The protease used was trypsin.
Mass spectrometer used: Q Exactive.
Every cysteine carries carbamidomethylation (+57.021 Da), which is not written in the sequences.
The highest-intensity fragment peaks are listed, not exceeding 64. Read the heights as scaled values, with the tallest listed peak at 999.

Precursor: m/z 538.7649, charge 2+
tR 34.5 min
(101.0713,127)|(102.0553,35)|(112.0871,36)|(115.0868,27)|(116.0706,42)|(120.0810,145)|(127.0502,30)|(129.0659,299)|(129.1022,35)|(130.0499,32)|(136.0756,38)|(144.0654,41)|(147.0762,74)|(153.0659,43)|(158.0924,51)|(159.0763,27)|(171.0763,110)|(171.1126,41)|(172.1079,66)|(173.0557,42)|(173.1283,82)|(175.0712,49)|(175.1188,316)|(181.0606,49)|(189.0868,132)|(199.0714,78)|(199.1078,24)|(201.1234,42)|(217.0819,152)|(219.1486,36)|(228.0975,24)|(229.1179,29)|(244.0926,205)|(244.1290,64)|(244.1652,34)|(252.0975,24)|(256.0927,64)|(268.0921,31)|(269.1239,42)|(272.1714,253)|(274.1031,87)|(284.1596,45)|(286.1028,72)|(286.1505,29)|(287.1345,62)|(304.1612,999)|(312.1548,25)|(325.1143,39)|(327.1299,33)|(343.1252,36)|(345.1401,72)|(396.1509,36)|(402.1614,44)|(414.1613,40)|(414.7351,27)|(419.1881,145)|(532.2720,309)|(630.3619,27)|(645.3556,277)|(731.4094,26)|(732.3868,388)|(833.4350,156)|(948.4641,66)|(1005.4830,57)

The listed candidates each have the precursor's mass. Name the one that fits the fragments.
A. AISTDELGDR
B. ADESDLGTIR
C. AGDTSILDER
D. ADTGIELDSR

It is C, AGDTSILDER.

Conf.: 99%
Peak labels: 175.12 is y1+ | 304.16 is y2+ | 419.19 is y3+ | 532.27 is y4+ | 645.36 is y5+ | 732.39 is y6+ | 833.44 is y7+ | 948.46 is y8+ | 1005.48 is y9+ | 129.07 is b2+ | 244.09 is b3+ | 345.14 is b4+ | 158.09 is y1-NH3+ | 286.15 is y2-H2O+ | 287.13 is y2-NH3+ | 402.16 is y3-NH3+ | 327.13 is b4-H2O+ | 414.16 is b5-H2O+ | 101.07 is a2+ | 171.08 is internal TS-H2O | 173.06 is internal GD | 173.13 is internal SI-CO | 189.09 is internal TS | 199.07 is internal DT-H2O | 201.12 is internal SI | 217.08 is internal DT | 229.12 is internal LD | 256.09 is internal GDT-H2O | 274.10 is internal GDT | 102.06 is imm E | 112.09 is imm R-NH3